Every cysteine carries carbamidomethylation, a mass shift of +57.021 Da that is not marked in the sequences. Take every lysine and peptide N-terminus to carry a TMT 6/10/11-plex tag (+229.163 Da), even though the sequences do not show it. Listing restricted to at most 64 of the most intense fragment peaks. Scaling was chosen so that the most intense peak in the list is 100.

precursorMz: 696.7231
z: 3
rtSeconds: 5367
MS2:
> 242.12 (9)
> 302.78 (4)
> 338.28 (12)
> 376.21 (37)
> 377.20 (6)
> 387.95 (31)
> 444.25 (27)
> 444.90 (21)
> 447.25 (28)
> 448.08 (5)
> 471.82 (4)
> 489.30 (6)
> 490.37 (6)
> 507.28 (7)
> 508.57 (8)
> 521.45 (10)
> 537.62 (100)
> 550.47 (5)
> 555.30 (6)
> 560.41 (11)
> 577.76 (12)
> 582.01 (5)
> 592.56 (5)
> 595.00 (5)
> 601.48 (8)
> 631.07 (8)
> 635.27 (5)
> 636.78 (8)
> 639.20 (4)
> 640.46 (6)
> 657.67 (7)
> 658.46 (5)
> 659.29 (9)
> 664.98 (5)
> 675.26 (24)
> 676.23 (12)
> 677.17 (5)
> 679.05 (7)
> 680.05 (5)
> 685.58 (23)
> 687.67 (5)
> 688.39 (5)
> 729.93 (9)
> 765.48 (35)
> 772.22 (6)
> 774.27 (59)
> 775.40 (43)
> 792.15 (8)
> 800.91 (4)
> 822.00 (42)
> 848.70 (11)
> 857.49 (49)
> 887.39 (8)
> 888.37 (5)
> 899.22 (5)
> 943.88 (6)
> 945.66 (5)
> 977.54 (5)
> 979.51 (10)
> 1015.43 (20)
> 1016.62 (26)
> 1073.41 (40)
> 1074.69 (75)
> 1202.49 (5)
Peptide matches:
* YNPAVIQPPMIAEFIR | 90%
Molecular formula: C95[13C]4H155N22[15N]O24S
Monoisotopic mass: 2087.1441 Da
Precursor error: +1.6 ppm
Share of listed intensity explained: 35%
Organism: Homo sapiens
Neutral mass: 2087.147 Da
Order not fixed by the main ion series: P3-A4, P8-I11, A12-R16
Assignments: 338.28 b4^2 | 444.25 b6^2 | 507.28 b2 | 537.62 y9^2 | 601.48 y10^2 | 635.27 y5 | 657.67 y11^2 | 675.26 b4 | 676.23 b4 13C | 774.27 b5 | 848.70 y15^2 | 887.39 b6 | 888.37 b6 13C | 1015.43 b7 | 1073.41 y9

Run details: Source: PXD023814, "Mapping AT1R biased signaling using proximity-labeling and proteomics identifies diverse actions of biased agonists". Species of origin: Homo sapiens. Sample details: material: cells (streptavidin-enriched proximity-labeled proteins); genotype: doxycycline-inducible AT1R-APEX overexpression; extract: biotin-streptavidin enrichment; method: TMT multiplexed labeling, Orbitrap. Protease used: trypsin. Method used for fragmentation: CID. Fragment m/z values are accurate only to about 0.5.